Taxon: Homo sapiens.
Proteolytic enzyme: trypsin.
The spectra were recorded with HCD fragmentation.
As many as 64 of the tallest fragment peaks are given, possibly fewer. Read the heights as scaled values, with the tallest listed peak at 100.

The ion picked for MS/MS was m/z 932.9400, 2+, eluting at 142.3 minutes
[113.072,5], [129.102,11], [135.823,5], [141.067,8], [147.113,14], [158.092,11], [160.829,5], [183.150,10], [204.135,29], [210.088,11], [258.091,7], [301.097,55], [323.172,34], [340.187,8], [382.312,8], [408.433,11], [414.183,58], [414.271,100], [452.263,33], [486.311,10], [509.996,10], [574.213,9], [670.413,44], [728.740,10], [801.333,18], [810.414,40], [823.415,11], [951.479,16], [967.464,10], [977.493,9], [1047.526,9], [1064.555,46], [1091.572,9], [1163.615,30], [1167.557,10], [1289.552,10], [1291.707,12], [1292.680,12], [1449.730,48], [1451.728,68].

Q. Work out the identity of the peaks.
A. 113.07 is a1; 129.10 is y1-H2O; 141.07 is b1; 147.11 is y1; 301.10 is b2; 414.18 is b3; 452.26 is y4; 574.21 is b4; 801.33 is b6; 823.42 is y7; 951.48 is y8; 1047.53 is y9-NH3; 1064.56 is y9; 1163.62 is y10; 1451.73 is y12

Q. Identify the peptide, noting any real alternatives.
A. (carb)-PC(cam)IC(cam)QVIQNEQPHAK
Assignment confidence: 0.90
Runners-up: nothing close

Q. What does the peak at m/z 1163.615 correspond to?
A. m/z 1163.615 is assigned as y10, that is, the last 10 residues (VIQNEQPHAK), charge 1+.

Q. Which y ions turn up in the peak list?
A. y1, y4, y7, y8, y9, y10 and y12.

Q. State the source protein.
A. Helicase-like transcription factor (HLTF, Q14527), residues 782 to 796.

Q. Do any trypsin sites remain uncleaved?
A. Count: 0.